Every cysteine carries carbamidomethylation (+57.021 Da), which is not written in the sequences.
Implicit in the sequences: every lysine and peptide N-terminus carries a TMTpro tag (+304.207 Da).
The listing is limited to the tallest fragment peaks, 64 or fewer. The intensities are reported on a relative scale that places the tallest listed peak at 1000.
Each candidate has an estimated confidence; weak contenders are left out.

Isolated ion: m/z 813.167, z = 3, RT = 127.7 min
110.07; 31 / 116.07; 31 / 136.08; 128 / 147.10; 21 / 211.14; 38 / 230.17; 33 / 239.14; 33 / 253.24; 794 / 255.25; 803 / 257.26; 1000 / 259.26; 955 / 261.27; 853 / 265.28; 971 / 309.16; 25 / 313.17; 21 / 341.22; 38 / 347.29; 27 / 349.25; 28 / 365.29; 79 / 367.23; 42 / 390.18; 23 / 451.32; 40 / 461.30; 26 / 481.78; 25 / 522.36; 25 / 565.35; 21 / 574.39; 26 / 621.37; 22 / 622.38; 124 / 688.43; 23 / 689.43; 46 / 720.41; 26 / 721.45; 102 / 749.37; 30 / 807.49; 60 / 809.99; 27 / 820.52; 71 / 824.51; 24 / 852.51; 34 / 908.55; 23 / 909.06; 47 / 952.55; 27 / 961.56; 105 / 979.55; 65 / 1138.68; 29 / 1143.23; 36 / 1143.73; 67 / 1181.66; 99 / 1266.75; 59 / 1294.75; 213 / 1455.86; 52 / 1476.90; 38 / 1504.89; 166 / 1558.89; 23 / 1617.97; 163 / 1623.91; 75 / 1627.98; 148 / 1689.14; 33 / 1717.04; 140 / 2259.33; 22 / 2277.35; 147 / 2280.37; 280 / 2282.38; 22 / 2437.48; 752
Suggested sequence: AEEDKIPLLVVGNK, highly likely
PTMs: only the fixed ones | Backbone bonds with an ion: 9 of 13 | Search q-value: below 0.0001 | Measured neutral mass: 2436.479 Da | Residues whose order the peaks leave open: A1-D4, P7-L8
Assignments:
110.07; 31 n/a / 116.07; 31 n/a / 136.08; 128 n/a / 147.10; 21 n/a / 211.14; 38 n/a / 230.17; 33 n/a / 239.14; 33 n/a / 253.24; 794 n/a / 255.25; 803 n/a / 257.26; 1000 n/a / 259.26; 955 n/a / 261.27; 853 n/a / 265.28; 971 n/a / 309.16; 25 n/a / 313.17; 21 n/a / 341.22; 38 n/a / 347.29; 27 n/a / 349.25; 28 n/a / 365.29; 79 n/a / 367.23; 42 n/a / 390.18; 23 n/a / 451.32; 40 y1+ / 461.30; 26 n/a / 481.78; 25 n/a / 522.36; 25 n/a / 565.35; 21 y2+ / 574.39; 26 n/a / 621.37; 22 n/a / 622.38; 124 y3+ / 688.43; 23 n/a / 689.43; 46 n/a / 720.41; 26 n/a / 721.45; 102 y4+ / 749.37; 30 b4+ / 807.49; 60 precursor-NH3+++ / 809.99; 27 n/a / 820.52; 71 y5+ / 824.51; 24 n/a / 852.51; 34 n/a / 908.55; 23 b11++ / 909.06; 47 b11++ M+1 / 952.55; 27 n/a / 961.56; 105 n/a / 979.55; 65 n/a / 1138.68; 29 n/a / 1143.23; 36 n/a / 1143.73; 67 y8+ / 1181.66; 99 b5+ / 1266.75; 59 a6+ / 1294.75; 213 b6+ / 1455.86; 52 n/a / 1476.90; 38 n/a / 1504.89; 166 b8+ / 1558.89; 23 n/a / 1617.97; 163 b9+ / 1623.91; 75 n/a / 1627.98; 148 n/a / 1689.14; 33 y10+ / 1717.04; 140 b10+ / 2259.33; 22 n/a / 2277.35; 147 n/a / 2280.37; 280 n/a / 2282.38; 22 n/a / 2437.48; 752 precursor+

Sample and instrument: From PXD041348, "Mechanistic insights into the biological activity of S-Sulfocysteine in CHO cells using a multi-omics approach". Source organism: Cricetulus griseus. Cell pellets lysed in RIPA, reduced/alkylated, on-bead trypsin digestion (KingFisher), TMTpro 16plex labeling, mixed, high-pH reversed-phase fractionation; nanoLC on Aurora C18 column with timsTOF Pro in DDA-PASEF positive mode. The digesting enzyme was trypsin. Instrument used: timsTOF Pro.